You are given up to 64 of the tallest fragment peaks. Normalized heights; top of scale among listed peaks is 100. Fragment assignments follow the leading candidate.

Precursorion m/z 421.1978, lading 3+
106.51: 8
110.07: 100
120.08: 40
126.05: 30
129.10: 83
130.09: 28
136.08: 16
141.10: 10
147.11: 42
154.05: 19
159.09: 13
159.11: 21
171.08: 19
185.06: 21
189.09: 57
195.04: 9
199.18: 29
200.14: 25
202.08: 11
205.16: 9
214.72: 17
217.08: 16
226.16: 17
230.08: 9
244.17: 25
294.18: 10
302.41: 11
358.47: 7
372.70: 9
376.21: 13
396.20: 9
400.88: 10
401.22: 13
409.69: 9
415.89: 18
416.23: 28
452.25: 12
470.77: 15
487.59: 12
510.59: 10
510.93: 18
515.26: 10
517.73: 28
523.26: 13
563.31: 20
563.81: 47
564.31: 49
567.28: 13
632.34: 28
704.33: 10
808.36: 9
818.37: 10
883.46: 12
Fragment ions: 147.11 y1 +K, 294.18 y2 +F, 452.25 y4 +SA, 567.28 y5 +N(+0.98), 704.33 y6 +H, 818.37 y7 +N, 409.69 y7(2+), 523.26 y9(2+) +NI, 217.08 b2 +SE, 129.10 y1-H2O, 130.09 y1-NH3, 189.09 a2, 110.07 H immonium, 120.08 F immonium
Putative peptide: SENINHN(+0.98)SAFK
Assignment confidence: high
Modifications: deamidation on N7; Molecular formula: C53H80N16O20; Calculated mass: 1260.5735 Da; Intensity explained: 39%; Backbone bonds with an ion: 7 of 10; Organism: Homo sapiens; Order not fixed by the main ion series: S1-E2, N3-I4, S8-A9

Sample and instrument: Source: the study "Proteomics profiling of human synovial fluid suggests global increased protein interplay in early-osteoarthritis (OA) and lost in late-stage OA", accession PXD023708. Organism(s): Homo sapiens. Sample details: material: synovial fluid; clinical group: knee osteoarthritis. Proteins were subjected to digestion with trypsin. For these measurements the instrument was Q Exactive HF-X and fragmentation was done by HCD.